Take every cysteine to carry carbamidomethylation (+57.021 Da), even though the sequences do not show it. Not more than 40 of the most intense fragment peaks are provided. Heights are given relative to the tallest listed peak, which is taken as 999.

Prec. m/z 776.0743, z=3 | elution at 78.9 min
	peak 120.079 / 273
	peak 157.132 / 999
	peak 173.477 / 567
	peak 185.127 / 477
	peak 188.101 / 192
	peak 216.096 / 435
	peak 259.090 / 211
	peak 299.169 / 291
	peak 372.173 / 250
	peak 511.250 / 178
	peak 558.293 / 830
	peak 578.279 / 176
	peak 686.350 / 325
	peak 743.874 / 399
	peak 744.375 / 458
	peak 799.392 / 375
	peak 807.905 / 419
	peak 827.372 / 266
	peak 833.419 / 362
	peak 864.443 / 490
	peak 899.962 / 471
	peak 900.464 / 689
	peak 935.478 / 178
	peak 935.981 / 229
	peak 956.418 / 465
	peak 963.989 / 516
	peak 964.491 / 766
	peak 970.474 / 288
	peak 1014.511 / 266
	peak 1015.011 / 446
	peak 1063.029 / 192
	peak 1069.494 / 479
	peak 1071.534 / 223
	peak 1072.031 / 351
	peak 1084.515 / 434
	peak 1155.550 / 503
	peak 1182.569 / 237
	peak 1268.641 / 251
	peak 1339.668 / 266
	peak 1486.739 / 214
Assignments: 120.08 [immonium F], 157.13 [a2], 185.13 [b2], 188.10 [int NT-CO], 216.10 [int NT], 299.17 [b3], 511.25 [b6-NH3], 558.29 [y6], 578.28 [y11²⁺], 686.35 [y7], 743.87 [y14²⁺], 744.38 [y14²⁺+i], 799.39 [y15-NH3²⁺], 807.91 [y15²⁺], 833.42 [y8], 864.44 [y16²⁺], 899.96 [y17²⁺], 900.46 [y17²⁺+i], 935.48 [y18²⁺], 935.98 [y18²⁺+i], 963.99 [y19²⁺], 964.49 [y19²⁺+i], 970.47 [y9], 1014.51 [y20²⁺], 1015.01 [y20²⁺+i], 1063.03 [y21-NH3²⁺], 1071.53 [y21²⁺], 1072.03 [y21²⁺+i], 1084.52 [y10], 1155.55 [y11], 1268.64 [y12], 1339.67 [y13], 1486.74 [y14]
Matches:
1. ALNTGAALQFALANHFQPAAGSR [very strong]
Calculated monoisotopic mass: 2325.1978 Da
Precursor error: +1.4 ppm
Matched intensity: 84%
Bond coverage: 16 of 22
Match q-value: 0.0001
Source protein: Collagen alpha-3(VI) chain-like protein (ROHU_018803, A0A498NB91)
Taxon: Labeo rohita

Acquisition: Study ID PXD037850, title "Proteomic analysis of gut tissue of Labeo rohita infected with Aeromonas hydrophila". organism=Labeo rohita. Recorded for this sample: material: intestine tissue; treatment: vehicle (PBS injection); time: 48 hours post infection. Cleavage enzyme: trypsin. Acquired on Orbitrap Fusion with HCD.